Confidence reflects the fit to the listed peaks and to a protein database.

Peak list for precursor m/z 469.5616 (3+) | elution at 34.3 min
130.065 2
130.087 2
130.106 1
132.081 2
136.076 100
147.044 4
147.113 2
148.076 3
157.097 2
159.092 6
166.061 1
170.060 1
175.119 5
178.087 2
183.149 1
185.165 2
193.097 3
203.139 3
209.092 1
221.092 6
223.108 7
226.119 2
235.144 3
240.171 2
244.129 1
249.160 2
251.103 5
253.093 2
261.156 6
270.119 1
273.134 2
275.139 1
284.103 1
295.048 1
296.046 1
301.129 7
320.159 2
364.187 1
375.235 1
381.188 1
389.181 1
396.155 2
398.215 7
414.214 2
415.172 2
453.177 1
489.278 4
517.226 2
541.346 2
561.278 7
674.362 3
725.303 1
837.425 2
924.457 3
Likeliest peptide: YGVYSYIYHNK
Confidence: 0.99
Calculated monoisotopic mass: 1405.6667 Da
Precursor mass error: -2.6 ppm
Bonds covered: 9 of 10
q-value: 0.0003
Measured neutral mass: 1405.663 Da
Order taken from the database: Y1-G2
Peak identities: 130.087 y1-NH3, 136.076 imm Y, 147.113 y1, 157.097 internal GV, 193.097 a2, 221.092 b2, 223.108 internal YS-CO, 244.129 y2-NH3, 251.103 internal YS, 261.156 y2, 273.134 internal YH-CO, 301.129 internal YH, 320.159 b3, 364.187 internal SYI, 381.188 y3-NH3, 398.215 y3, 414.214 internal IYH, 415.172 internal YHN, 561.278 y4, 674.362 y5, 837.425 y6, 924.457 y7

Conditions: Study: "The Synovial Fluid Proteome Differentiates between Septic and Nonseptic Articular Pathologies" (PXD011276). Sample from Equus caballus. The sample: material: synovial fluid; health: osteoarthritis; extract: ProteoMiner low-abundance protein enrichment, on-bead tryptic digest. Digestion: trypsin. Analysis was carried out on Q Exactive.